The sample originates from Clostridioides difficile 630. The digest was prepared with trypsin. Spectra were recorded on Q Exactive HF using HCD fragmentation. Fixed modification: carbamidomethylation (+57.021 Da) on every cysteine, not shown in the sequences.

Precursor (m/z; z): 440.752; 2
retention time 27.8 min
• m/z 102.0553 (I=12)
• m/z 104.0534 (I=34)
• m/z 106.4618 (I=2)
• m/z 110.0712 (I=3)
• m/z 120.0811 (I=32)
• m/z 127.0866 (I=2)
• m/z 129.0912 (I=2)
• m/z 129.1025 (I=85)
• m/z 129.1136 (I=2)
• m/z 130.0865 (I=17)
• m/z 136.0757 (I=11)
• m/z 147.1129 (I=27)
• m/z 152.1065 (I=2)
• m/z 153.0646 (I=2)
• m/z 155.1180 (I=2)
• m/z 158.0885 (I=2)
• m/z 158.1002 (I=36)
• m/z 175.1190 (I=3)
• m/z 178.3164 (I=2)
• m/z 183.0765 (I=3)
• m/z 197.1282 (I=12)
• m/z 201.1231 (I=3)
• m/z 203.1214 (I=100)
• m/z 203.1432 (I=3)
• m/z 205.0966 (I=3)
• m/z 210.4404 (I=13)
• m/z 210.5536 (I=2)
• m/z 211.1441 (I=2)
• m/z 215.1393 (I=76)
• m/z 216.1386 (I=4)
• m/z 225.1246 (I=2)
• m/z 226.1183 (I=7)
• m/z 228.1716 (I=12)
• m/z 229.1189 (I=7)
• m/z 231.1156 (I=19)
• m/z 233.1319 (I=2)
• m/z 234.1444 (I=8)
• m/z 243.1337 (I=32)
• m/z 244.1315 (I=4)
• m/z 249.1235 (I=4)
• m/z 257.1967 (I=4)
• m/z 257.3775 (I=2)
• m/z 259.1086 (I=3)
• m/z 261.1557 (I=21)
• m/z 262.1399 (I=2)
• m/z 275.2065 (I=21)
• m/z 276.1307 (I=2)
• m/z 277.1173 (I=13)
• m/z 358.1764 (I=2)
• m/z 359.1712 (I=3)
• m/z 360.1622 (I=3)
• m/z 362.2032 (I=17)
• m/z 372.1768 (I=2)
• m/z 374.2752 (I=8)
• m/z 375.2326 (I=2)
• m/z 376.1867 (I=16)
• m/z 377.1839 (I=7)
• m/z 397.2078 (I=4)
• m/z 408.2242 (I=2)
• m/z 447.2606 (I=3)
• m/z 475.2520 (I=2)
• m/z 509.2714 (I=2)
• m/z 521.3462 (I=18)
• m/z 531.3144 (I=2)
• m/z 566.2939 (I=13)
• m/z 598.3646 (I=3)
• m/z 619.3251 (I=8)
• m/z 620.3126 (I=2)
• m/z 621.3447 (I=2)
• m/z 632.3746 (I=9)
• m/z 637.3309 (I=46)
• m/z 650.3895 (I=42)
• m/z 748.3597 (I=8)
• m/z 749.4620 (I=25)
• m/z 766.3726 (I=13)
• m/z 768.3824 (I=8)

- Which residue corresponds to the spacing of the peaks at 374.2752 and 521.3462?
  The residue mass of phenylalanine (F) is 147.0684, which matches the gap of 147.0710.

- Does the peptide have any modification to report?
  No, none to report.

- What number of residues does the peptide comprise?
  It has 7 residues.

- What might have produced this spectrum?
  MVEFVKK
Probability: 99%
Lower-ranked matches: nothing close

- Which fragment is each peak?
  imm E 102.06, imm M 104.05, imm F 120.08, y1-H2O 129.10, y1-NH3 130.09, y1 147.11, a2 203.12, b2 231.12, y2-H2O 257.20, y2 275.21, int VEF-H2O 358.18, b3 360.16, y3 374.28, y6(2+) 375.23, int VEF 376.19, y4 521.35, y5-H2O 632.37, y5 650.39, y6 749.46

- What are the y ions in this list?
  y1, y2, y3, y4, y5 and y6.

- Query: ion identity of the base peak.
  Assignment for m/z 203.1214: a2, i.e. the first 2 residues (MV), charge 1+, minus CO.